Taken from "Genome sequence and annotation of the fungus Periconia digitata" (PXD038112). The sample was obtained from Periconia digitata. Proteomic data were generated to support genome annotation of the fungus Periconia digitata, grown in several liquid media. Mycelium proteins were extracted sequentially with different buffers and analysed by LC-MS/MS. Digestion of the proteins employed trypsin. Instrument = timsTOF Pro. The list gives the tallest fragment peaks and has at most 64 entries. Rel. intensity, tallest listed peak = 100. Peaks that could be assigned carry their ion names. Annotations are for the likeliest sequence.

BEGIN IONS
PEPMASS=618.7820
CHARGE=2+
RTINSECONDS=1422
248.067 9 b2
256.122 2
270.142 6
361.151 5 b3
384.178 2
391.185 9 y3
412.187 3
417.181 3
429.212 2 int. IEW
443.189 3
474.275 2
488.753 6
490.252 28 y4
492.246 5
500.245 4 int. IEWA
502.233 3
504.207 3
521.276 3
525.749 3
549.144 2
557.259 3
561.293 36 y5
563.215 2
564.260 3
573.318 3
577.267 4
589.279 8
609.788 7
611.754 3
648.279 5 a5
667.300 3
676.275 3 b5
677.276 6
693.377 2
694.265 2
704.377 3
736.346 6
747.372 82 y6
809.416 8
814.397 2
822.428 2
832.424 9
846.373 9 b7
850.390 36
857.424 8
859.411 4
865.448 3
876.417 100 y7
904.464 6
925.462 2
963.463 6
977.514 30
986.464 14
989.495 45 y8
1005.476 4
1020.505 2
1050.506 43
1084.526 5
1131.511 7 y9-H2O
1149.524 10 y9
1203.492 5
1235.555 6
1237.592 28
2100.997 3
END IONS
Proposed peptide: SC[Carbamidomethyl]IEWAVSER
Conf.: near certain, 99%
Competing matches: none found
Modifications: carbamidomethylation on C2; Chemical formula: C52H81N15O18S; Calculated monoisotopic mass: 1235.5605 Da; Precursor mass error: -8.9 ppm; Intensity explained: 52%; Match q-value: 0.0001; Source protein: PCI domain-containing protein (PDIGIT_LOCUS8487, A0A9W4XS00); Protein's organism: Periconia digitata; Neutral mass: 1235.549 Da; Stretches of unproven order: S8-R10